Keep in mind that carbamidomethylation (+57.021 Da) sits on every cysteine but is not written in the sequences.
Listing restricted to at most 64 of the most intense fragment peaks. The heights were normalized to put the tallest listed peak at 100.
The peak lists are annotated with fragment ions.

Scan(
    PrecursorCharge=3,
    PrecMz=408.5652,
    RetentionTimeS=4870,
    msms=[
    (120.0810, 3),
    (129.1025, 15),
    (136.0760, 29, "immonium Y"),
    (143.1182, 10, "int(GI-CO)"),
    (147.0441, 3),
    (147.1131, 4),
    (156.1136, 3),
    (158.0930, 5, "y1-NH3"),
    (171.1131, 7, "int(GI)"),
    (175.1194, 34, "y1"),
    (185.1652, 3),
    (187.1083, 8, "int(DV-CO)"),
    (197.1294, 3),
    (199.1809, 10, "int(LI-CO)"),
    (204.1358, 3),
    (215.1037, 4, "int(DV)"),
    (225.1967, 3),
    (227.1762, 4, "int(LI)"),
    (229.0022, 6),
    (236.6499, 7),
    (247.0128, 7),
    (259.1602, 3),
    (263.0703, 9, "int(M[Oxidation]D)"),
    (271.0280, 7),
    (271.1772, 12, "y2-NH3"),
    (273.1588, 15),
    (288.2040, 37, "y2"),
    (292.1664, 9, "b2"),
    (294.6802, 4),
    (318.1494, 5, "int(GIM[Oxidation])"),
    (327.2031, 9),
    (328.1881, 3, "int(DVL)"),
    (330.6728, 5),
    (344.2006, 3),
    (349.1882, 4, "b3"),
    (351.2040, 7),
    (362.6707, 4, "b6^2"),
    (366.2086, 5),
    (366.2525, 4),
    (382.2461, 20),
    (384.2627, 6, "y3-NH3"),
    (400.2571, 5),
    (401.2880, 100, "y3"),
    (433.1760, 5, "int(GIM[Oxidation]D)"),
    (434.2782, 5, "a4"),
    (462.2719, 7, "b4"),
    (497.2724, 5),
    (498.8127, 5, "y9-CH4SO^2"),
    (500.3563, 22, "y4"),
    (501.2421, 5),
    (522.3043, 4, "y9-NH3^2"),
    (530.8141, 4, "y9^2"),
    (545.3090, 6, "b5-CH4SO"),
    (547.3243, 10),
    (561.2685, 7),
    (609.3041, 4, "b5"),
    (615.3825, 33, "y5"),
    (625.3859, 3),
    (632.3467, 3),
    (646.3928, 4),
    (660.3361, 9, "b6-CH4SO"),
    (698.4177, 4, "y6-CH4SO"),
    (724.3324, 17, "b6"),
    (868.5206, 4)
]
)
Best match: YKGIM[Oxidation]DVLIR [near certain]
Mods: oxidation on M5
Chemical formula: C55H94N14O15S
Calculated mass: 1222.6744 Da
Mass error: -0.5 ppm
Matched intensity: 70%
Residues the ladder does not order: none

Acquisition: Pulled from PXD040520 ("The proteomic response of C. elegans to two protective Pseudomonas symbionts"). The biological source of the sample is Caenorhabditis elegans. Experimental condition: material: whole body; genotype: wild type; treatment: Escherichia coli OP50 (control); time: 12 h post L4 (young adult); medium: peptone-free medium plates. Enzyme: trypsin. The instrument was Orbitrap Fusion Lumos, and the fragmentation method was HCD.